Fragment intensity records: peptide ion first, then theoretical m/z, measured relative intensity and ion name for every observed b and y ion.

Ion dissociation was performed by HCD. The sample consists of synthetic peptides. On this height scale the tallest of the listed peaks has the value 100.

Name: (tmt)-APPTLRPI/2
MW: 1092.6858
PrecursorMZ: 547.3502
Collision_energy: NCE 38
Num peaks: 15
229.155 47 y2
301.207 100 b1
348.724 6 y6^2
385.256 5 y3
397.250 19 y7^2
398.260 10 b2
433.276 64 b6^2
481.803 3 b7^2
498.340 4 y4
596.361 23 b4
599.388 5 y5
696.440 20 y6
709.445 14 b5
793.493 99 y7
865.546 8 b6

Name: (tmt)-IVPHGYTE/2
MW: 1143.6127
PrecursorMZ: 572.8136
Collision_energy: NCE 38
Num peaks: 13
148.060 5 y1
249.108 20 y2
338.721 74 b4^2
343.254 21 b1
367.232 98 b5^2
442.323 100 b2
448.763 10 b6^2
499.287 3 b7^2
539.375 19 b3
606.252 2 y5
676.434 12 b4
703.305 3 y6
733.456 6 b5

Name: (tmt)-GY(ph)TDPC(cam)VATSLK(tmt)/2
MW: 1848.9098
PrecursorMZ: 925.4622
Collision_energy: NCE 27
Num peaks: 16
287.192 2 b1
376.276 17 y1
489.360 4 y2
530.221 4 b2
576.392 7 y3
631.269 3 b3
677.440 8 y4
746.296 100 b4
748.477 9 y5
847.545 2 y6
1003.379 2 b6
1102.448 7 b7
1104.628 77 y8
1173.485 4 b8
1219.655 3 y9
1474.649 3 b11

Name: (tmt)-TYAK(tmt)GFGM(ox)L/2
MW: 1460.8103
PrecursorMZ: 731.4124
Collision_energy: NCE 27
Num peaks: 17
279.137 6 y2
331.218 44 b1
336.159 5 y3
461.792 47 b4^2
490.302 18 b5^2
494.281 23 b2
540.249 5 y5
563.837 73 b6^2
565.318 19 b3
566.307 8 y8^2
592.347 36 b7^2
665.865 100 b8^2
897.507 12 y6
922.576 9 b4
968.544 11 y7
979.598 5 b5
1131.607 16 y8

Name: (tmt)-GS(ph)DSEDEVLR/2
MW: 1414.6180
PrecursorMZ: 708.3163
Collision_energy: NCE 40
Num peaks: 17
175.119 100 y1
287.192 21 b1
288.203 13 y2
387.271 35 y3
454.190 4 b2
516.314 84 y4
569.217 12 b3
631.341 19 y5
656.249 3 b4
760.384 5 y6
785.292 3 b5
847.416 43 y7
900.319 13 b6
962.443 10 y8
1029.361 13 b7
1128.430 3 b8
1129.441 2 y9

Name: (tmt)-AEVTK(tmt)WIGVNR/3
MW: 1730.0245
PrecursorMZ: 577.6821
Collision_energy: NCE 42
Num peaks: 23
145.085 2 y2^2
175.119 90 y1
289.162 11 y2
301.207 30 b1
388.230 6 y3
430.250 61 b2
445.252 37 y4
494.316 100 b5^2
529.318 27 b3
551.340 11 y7^2
558.336 19 y5
587.355 58 b6^2
601.864 9 y8^2
630.366 21 b4
643.897 22 b7^2
651.398 15 y9^2
672.408 47 b8^2
715.919 10 y10^2
721.942 6 b9^2
744.415 20 y6
778.964 18 b10^2
1101.673 3 y7
1202.721 2 y8

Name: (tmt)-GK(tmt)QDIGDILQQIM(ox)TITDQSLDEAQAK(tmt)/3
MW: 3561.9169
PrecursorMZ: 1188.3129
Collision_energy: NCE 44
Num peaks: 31
287.192 2 b1
376.276 23 y1
386.758 1 b3^2
444.271 31 b4^2
447.313 15 y2
500.813 3 b5^2
529.324 3 b6^2
575.371 9 y3
586.837 100 b7^2
643.379 23 b8^2
644.450 4 b2
646.409 8 y4
699.922 16 b9^2
763.951 17 b10^2
775.451 9 y5
827.980 9 b11^2
884.522 2 b12^2
887.535 23 b4
890.478 7 y6
1000.619 4 b5
1003.562 4 y7
1057.641 2 b6
1090.594 5 y8
1172.668 34 b7
1218.653 3 y9
1253.649 1 y20^2
1285.752 8 b8
1333.680 2 y10
1398.836 6 b9
1434.727 3 y11
1526.894 3 b10

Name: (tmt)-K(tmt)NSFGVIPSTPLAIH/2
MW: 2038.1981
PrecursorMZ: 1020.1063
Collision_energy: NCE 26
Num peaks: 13
156.077 38 y1
269.161 15 y2
340.198 8 y3
550.335 31 y5
602.876 15 b7^2
745.443 23 b10^2
835.467 46 y8
850.511 15 b12^2
886.030 85 b13^2
942.572 100 b14^2
1091.661 15 b6
1204.745 54 b7
1489.878 15 b10

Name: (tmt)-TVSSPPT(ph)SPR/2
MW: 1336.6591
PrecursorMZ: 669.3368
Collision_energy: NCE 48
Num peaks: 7
175.119 100 y1
272.172 33 y2
331.218 70 b1
359.204 20 y3
430.286 24 b2
517.318 67 b3
604.350 81 b4

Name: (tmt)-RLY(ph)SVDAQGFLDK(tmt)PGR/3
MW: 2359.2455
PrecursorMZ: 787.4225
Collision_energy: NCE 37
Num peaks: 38
175.119 12 y1
329.193 22 y3
343.729 100 y4^2
371.696 1 b3^2
386.271 11 b1
401.243 4 y5^2
415.212 2 b4^2
457.785 3 y6^2
464.746 2 b5^2
499.355 1 b2
522.260 26 b6^2
531.319 6 y7^2
557.778 6 b7^2
559.830 7 y8^2
621.808 8 b8^2
623.859 3 y9^2
650.318 8 b9^2
659.377 32 y10^2
686.451 14 y4
716.891 2 y11^2
723.853 3 b10^2
766.425 3 y12^2
801.478 5 y5
809.941 1 y13^2
837.908 2 b12^2
914.562 4 y6
928.485 2 b5
987.998 2 y15^2
1016.537 2 b13^2
1043.512 18 b6
1061.630 2 y7
1093.574 4 b15^2
1114.550 2 b7
1118.652 5 y8
1242.608 2 b8
1299.630 1 b9
1317.748 1 y10
1674.809 5 b12

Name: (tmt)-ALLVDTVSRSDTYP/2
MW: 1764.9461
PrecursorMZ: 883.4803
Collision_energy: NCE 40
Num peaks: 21
116.071 16 y1
279.134 6 y2
301.207 100 b1
414.291 79 b2
527.375 60 b3
592.864 5 b9^2
626.444 24 b4
693.893 46 b11^2
741.471 53 b5
744.417 3 b12^2
825.374 7 y7
825.949 6 b13^2
842.518 25 b6
924.442 3 y8
941.587 6 b7
1025.490 37 y9
1028.619 6 b8
1140.517 11 y10
1239.585 13 y11
1352.669 6 y12
1465.753 11 y13

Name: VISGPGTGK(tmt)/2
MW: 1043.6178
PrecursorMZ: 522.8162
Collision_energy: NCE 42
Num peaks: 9
213.160 23 b2
344.713 26 y5^2
376.276 33 y1
433.297 100 y2
534.345 57 y3
591.366 88 y4
688.419 35 y5
745.441 28 y6
832.473 44 y7

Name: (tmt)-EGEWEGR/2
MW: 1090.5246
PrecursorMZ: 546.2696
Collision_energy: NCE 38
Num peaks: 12
175.119 36 y1
232.140 100 y2
359.213 18 b1
361.183 4 y3
416.234 7 b2
545.277 69 b3
547.262 28 y4
676.305 2 y5
731.356 34 b4
733.326 22 y6
860.399 39 b5
917.420 12 b6